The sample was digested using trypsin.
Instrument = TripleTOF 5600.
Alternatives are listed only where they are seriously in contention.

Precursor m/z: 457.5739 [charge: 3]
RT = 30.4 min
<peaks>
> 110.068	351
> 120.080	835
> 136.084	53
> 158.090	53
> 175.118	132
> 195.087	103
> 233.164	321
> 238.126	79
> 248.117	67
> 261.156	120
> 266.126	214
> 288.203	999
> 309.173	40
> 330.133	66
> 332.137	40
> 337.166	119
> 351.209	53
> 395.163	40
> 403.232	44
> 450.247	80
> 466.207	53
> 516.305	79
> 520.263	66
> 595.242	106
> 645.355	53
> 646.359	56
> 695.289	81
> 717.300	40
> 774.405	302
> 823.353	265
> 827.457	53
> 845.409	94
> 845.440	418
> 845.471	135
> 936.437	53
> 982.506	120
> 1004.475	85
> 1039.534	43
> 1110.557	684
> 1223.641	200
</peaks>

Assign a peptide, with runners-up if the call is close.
{"FLAGHAEELDLR": "very strong"}

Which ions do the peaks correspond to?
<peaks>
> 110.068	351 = Imm-H
> 120.080	835 = Imm-F
> 136.084	53 = ?
> 158.090	53 = y1-NH3
> 175.118	132 = y1
> 195.087	103 = GH internal
> 233.164	321 = a2
> 238.126	79 = ?
> 248.117	67 = ?
> 261.156	120 = b2
> 266.126	214 = AGH internal
> 288.203	999 = y2
> 309.173	40 = ?
> 330.133	66 = AEE internal
> 332.137	40 = ?
> 337.166	119 = ?
> 351.209	53 = ?
> 395.163	40 = ?
> 403.232	44 = y3
> 450.247	80 = ?
> 466.207	53 = ?
> 516.305	79 = y4
> 520.263	66 = y9++
> 595.242	106 = ?
> 645.355	53 = y5
> 646.359	56 = ?
> 695.289	81 = ?
> 717.300	40 = ?
> 774.405	302 = y6
> 823.353	265 = ?
> 827.457	53 = ?
> 845.409	94 = ?
> 845.440	418 = y7
> 845.471	135 = ?
> 936.437	53 = ?
> 982.506	120 = y8
> 1004.475	85 = ?
> 1039.534	43 = y9
> 1110.557	684 = y10
> 1223.641	200 = y11
</peaks>

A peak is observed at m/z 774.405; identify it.
Identity of m/z 774.405: y6 - the last 6 residues (EELDLR), charge 1+.

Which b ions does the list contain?
b2.

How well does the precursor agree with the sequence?
Calculation gives m/z 457.5736, hence an error of +0.6 ppm.